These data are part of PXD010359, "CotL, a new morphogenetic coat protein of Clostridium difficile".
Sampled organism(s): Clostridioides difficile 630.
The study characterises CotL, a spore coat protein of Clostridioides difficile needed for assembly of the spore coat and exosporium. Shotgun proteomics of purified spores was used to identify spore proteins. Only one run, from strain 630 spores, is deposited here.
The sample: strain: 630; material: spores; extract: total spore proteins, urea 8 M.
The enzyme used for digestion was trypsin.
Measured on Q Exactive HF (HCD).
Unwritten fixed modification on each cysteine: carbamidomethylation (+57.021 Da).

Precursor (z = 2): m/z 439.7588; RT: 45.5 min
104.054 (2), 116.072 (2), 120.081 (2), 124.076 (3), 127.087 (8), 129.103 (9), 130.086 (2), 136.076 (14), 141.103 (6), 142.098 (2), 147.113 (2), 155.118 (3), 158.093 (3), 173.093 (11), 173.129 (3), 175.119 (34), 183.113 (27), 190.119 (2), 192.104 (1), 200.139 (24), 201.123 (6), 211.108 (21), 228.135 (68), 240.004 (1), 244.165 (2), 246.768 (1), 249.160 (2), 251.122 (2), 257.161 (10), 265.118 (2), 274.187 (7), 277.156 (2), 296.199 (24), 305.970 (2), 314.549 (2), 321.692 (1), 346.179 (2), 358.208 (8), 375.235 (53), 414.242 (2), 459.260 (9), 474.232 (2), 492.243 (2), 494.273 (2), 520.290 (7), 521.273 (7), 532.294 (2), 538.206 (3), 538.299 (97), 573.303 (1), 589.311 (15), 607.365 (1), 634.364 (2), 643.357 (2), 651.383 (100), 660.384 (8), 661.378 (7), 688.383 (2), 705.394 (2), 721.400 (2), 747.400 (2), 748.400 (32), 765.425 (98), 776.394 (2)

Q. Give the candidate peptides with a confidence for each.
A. INIYTVR - 99%

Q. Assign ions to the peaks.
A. 175.119 -> y1, 274.187 -> y2, 375.235 -> y3, 538.299 -> y4, 651.383 -> y5, 765.425 -> y6, 228.135 -> b2, 158.093 -> y1-NH3, 257.161 -> y2-NH3, 358.208 -> y3-NH3, 520.290 -> y4-H2O, 521.273 -> y4-NH3, 748.400 -> y6-NH3, 211.108 -> b2-NH3, 200.139 -> a2, 173.129 -> int. TV-CO, 183.113 -> int. TV-H2O, 201.123 -> int. TV, 249.160 -> int. IY-CO, 265.118 -> int. YT, 277.156 -> int. IY, 492.243 -> int. NIYT, 136.076 -> Imm-Y